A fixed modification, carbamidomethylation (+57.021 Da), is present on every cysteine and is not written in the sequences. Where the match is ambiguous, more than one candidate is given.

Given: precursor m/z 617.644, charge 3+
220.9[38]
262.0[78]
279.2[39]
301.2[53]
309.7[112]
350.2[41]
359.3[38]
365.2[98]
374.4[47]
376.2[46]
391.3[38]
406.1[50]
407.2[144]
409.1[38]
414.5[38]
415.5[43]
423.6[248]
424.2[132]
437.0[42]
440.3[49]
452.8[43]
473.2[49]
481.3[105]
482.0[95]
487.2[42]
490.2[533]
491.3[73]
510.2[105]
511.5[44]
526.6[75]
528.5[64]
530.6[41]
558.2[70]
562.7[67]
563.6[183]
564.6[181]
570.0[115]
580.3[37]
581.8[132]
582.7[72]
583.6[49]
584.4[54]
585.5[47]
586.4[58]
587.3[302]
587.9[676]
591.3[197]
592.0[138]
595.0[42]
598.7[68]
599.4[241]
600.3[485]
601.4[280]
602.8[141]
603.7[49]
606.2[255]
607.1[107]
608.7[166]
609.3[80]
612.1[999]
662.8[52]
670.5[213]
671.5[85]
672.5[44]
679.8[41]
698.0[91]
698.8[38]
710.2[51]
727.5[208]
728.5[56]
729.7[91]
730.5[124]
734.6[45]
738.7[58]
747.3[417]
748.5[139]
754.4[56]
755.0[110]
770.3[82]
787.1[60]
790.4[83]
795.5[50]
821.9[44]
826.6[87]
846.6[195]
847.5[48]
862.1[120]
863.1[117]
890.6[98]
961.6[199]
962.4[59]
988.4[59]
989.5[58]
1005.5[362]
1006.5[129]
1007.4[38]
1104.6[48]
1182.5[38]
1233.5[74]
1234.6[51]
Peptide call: AHS[+79.9663]IQIM[+15.9949]KVEEIAASK
Conf.: 0.95
Elemental formula: C76H132N21O28PS
Theoretical neutral mass: 1849.9009 Da
Share of listed intensity explained: 30%
Backbone bonds with an ion: 5 of 15
From protein: Large ribosomal subunit protein eL20 (RPL18A, Q02543)
Observed mass: 1849.910 Da
Assigned peaks: 391.3 is b4-H3PO4, 423.6 is y8 2+, 599.4 is b5-H2O, 600.3 is b5-NH3 or y6-H2O, 612.1 is precursor-H2O 3+, 730.5 is b6 or y7-NH3, 747.3 is y7, 748.5 is y7 iso1, 821.9 is y14 2+, 846.6 is y8, 847.5 is y8 iso1, 890.6 is y15 2+, 1005.5 is b8, 1006.5 is b8 iso1, 1233.5 is b10

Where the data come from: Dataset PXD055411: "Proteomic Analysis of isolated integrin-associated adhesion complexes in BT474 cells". The biological material was derived from Homo sapiens. Experimental condition: strain: BT474; material: isolated integrin-associated adhesion complexes. Run on LTQ FT. Fragments were measured at unit resolution, so match them within 0.5 m/z.